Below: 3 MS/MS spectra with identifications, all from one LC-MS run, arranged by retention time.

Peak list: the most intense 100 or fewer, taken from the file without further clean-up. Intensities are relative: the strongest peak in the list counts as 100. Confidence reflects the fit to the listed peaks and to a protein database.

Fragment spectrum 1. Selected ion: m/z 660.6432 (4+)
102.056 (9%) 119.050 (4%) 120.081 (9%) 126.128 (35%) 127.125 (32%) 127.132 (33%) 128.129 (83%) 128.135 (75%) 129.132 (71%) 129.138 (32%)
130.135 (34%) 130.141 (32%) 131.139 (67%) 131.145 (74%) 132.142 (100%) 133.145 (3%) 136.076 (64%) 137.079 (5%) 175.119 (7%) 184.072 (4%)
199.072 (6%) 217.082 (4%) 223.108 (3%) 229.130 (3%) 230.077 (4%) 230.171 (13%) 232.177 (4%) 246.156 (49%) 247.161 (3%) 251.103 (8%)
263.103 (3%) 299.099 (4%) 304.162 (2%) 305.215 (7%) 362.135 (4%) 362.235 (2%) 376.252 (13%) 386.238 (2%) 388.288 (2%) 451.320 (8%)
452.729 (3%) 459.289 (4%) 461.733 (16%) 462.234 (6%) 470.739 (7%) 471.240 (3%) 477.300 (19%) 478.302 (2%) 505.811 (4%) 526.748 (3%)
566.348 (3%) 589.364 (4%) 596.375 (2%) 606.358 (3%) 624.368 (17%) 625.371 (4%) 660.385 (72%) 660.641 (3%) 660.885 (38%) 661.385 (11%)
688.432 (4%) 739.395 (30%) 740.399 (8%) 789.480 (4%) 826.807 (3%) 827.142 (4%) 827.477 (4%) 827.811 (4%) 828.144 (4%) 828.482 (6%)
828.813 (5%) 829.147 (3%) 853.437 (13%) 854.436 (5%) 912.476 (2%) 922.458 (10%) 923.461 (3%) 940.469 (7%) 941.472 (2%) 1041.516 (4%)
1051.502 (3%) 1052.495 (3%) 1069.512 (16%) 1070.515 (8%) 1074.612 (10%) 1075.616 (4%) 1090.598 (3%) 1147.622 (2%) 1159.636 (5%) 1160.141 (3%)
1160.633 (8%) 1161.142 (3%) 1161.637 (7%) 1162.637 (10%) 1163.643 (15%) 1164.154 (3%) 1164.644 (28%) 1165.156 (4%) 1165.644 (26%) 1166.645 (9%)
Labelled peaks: 132.14 is tag reporter, 128.13 is tag reporter, 128.14 is tag reporter, 131.15 is tag reporter, 129.13 is tag reporter, 131.14 is tag reporter, 126.13 is tag reporter, 130.14 is tag reporter, 127.13 is tag reporter, 130.14 is tag reporter, 129.14 is tag reporter, 127.13 is tag reporter, 102.06 is imm. E, 451.32 is y1, 305.22 is intact tag, 505.81 is b4++, 133.15 is tag reporter, 566.35 is y2
Possible sequences:
1. (tmtpro)-SK(tmtpro)ADETLESAK(tmtpro)DK(tmtpro) at M+1 - fairly high

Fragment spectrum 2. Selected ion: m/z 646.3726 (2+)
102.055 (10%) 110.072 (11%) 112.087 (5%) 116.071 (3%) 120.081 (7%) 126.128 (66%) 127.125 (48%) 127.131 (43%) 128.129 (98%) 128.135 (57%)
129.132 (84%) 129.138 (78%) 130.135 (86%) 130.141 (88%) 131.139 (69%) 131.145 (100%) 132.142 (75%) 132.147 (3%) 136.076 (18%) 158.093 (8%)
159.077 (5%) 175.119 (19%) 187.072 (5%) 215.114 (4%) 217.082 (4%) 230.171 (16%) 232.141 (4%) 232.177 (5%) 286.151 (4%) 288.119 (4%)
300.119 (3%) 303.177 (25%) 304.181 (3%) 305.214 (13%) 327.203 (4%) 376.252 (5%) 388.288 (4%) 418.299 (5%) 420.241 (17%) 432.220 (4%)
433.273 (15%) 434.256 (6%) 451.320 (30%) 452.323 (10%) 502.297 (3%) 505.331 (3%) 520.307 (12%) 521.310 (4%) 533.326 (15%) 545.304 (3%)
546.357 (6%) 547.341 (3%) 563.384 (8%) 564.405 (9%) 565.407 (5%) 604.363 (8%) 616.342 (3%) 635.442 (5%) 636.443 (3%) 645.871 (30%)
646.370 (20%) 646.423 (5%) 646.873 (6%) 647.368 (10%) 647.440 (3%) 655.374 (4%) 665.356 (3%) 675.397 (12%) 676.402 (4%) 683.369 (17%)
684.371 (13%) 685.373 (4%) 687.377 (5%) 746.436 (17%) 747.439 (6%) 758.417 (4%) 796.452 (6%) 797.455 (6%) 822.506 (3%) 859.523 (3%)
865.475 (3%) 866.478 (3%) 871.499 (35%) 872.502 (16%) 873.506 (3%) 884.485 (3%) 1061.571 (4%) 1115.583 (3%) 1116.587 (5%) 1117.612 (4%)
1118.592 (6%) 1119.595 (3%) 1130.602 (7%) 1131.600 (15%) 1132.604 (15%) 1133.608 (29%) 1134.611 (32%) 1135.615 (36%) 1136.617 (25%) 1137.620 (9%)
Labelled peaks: 131.15 is tag reporter, 128.13 is tag reporter, 130.14 is tag reporter, 130.14 is tag reporter, 129.13 is tag reporter, 129.14 is tag reporter, 132.14 is tag reporter, 131.14 is tag reporter, 126.13 is tag reporter, 128.14 is tag reporter, 127.13 is tag reporter, 127.13 is tag reporter, 871.50 is y9, 645.87 is precursor++, 303.18 is y3, 646.37 is precursor++ isotope, 175.12 is y1, 746.44 is b5, 420.24 is b1, 872.50 is y9 isotope, 533.33 is b2, 305.21 is intact tag, 675.40 is b4, 102.06 is imm. E, 604.36 is b3, 158.09 is y1-NH3, 646.87 is precursor++ 2nd isotope, 747.44 is b5 isotope, 112.09 is imm. R-NH3, 687.38 is y7, 758.42 is y8, 215.11 is y2-NH3, 286.15 is y3-NH3, 327.20 is LAAA internal, 432.22 is y4, 232.14 is y2, 676.40 is b4 isotope, 873.51 is y9 2nd isotope, 616.34 is y6, 304.18 is y3 isotope, 859.52 is b6, 132.15 is tag reporter, 545.30 is y5, 505.33 is a2
Possible sequences:
1. (tmtpro)-DLAAAIEAGR at M+1 - high

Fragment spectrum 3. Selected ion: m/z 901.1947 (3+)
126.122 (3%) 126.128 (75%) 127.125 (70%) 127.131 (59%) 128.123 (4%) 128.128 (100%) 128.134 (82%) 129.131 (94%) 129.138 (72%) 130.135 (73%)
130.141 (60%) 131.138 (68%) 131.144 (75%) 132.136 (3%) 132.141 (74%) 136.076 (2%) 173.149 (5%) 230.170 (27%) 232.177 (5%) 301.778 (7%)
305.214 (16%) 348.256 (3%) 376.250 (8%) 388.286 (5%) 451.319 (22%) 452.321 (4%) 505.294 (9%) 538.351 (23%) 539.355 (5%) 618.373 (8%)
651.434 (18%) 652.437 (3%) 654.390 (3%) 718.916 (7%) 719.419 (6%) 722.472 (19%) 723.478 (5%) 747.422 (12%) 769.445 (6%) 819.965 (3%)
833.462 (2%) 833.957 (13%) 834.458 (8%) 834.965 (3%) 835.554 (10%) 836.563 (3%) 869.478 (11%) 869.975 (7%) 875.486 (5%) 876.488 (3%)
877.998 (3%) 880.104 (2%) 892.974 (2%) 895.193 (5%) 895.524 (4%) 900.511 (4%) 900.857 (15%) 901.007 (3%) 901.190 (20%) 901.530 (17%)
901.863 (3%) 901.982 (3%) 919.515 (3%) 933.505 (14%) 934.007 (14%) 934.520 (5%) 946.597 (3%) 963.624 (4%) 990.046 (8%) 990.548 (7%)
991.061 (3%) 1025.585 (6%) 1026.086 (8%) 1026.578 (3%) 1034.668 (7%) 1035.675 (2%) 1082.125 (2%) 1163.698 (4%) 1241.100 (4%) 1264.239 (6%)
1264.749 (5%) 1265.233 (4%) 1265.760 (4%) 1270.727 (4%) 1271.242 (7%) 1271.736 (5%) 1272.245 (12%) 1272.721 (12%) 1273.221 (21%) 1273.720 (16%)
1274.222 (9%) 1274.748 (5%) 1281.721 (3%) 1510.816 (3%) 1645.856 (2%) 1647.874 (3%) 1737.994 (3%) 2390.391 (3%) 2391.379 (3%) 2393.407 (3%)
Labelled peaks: 128.13 is tag reporter, 129.13 is tag reporter, 128.13 is tag reporter, 131.14 is tag reporter, 126.13 is tag reporter, 132.14 is tag reporter, 130.14 is tag reporter, 129.14 is tag reporter, 127.13 is tag reporter, 131.14 is tag reporter, 130.14 is tag reporter, 127.13 is tag reporter, 538.35 is y2, 451.32 is y1, 901.19 is precursor+++ isotope, 722.47 is y4, 651.43 is y3, 901.53 is precursor+++ 2nd isotope, 305.21 is intact tag, 900.86 is precursor+++, 933.51 is b11++, 934.01 is b11++ isotope, 833.96 is b9++, 747.42 is b4, 869.48 is b10++, 835.55 is y5, 505.29 is b2, 1026.09 is b13++ isotope, 990.05 is b12++, 376.25 is b1, 834.46 is b9++ isotope, 618.37 is b3, 990.55 is b12++ isotope, 869.98 is b10++ isotope, 1034.67 is y7, 718.92 is b7++, 1025.59 is b13++, 719.42 is b7++ isotope, 769.45 is b8++, 895.19 is precursor-NH3+++, 539.36 is y2 isotope, 875.49 is b5, 723.48 is y4 isotope, 895.52 is precursor-NH3+++ isotope, 128.12 is tag reporter, 452.32 is y1 isotope, 963.62 is y6, 1163.70 is y8, 834.97 is b9++ 2nd isotope, 654.39 is b6++, 132.14 is tag reporter, 652.44 is y3 isotope, 836.56 is y5 isotope, 126.12 is tag reporter, 348.26 is a1, 876.49 is b5 isotope, 946.60 is y6-NH3, 901.86 is precursor+++ 3rd isotope, 1035.68 is y7 isotope, 1082.13 is b14++
Possible sequences:
1. (tmtpro)-AELEQK(tmtpro)ETEAQLALSK(tmtpro) at M+1 - high

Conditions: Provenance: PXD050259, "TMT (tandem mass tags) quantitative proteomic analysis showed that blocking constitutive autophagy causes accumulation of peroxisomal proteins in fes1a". Sample: Arabidopsis thaliana. The study asks how autophagy contributes to acquired thermotolerance in Arabidopsis lacking the HSP70 co-chaperone FES1a. atg7 and atg7 fes1a seedlings were heat-acclimated, exposed to lethal heat stress and allowed to recover for 24 h, with unstressed seedlings as controls, in three biological replicates. Proteomes were compared by TMT quantitative proteomics. Sample details: material: seedlings; medium: MS solid medium. Enzymatic digestion was performed using trypsin. Instrument used: Q Exactive HF. Fragmentation used: HCD.